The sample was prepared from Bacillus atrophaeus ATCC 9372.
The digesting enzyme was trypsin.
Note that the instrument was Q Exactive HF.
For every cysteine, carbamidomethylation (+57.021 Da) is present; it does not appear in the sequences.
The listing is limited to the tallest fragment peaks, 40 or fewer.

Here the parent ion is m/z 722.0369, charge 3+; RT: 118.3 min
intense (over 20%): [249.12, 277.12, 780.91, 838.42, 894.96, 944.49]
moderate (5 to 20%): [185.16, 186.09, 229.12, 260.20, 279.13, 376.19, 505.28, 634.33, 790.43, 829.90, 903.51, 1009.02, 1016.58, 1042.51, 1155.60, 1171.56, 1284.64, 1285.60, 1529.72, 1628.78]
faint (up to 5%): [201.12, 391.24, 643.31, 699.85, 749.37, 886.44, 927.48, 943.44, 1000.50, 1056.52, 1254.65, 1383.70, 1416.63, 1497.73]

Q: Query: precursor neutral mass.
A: 2163.089 Da, found by subtracting 1.00728 from the m/z and multiplying the difference by 3.

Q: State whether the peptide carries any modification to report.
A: None.

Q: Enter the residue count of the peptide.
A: 18 residues long.

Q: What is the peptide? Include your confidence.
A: FEVIDSENLRDIVENMIK (0.99)

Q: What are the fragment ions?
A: 277.12 [b2], 249.12 [a2], 944.49 [y16 2+], 894.96 [y15 2+], 838.42 [y14 2+], 780.91 [y13 2+], 376.19 [b3], 260.20 [y2], 1009.02 [y17 2+], 505.28 [y4], 229.12 [internal-EV], 829.90 [y14-NH3 2+], 1000.50 [b17-H2O 2+], 886.44 [y15-NH3 2+], 391.24 [y3], 201.12 [internal-EV-CO]

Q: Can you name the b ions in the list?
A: b2 and b3.